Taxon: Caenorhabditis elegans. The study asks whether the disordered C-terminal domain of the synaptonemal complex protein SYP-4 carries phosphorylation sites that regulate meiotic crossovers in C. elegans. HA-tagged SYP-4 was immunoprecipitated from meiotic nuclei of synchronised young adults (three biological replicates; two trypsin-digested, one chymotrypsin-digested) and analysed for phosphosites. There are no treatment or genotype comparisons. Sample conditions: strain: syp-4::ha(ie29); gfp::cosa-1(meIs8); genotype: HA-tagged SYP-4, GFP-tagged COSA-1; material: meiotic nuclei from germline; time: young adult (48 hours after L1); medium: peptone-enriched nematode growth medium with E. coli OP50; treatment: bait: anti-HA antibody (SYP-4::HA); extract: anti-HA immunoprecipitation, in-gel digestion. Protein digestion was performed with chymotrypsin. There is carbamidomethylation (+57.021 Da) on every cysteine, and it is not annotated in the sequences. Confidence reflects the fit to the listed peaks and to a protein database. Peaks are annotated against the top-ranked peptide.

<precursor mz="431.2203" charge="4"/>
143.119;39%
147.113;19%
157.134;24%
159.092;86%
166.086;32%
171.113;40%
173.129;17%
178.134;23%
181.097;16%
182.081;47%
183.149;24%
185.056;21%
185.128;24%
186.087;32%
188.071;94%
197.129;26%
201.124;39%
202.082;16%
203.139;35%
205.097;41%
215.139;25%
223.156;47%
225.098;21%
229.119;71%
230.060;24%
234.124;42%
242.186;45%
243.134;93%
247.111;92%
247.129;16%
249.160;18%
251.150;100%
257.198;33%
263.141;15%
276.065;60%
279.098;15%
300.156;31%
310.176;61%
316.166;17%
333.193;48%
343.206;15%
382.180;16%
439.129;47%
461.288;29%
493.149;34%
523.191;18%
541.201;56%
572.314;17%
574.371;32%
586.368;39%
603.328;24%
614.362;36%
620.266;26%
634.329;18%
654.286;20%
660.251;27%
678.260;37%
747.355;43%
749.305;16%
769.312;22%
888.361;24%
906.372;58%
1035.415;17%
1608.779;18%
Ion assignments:
  159.092 imm(W)
  205.097 y1
  223.156 a2
  251.150 b2
  316.166 y2-NH3
  333.193 y2
  343.206 y5-H2O 2+
  461.288 y3
  574.371 y4
  654.286 b6
  1608.779 y13
Likeliest peptide: LHSNSDHLDELKKW (99%)
Chemical formula: C76H116N22O24 | Monoisotopic mass: 1720.8533 Da | Explained intensity: 20% | Bonds covered: 7 of 13 | Source protein: Sas10 C-terminal domain-containing protein (CELE_T01B7.5, Q22046) | Position in protein: 265-278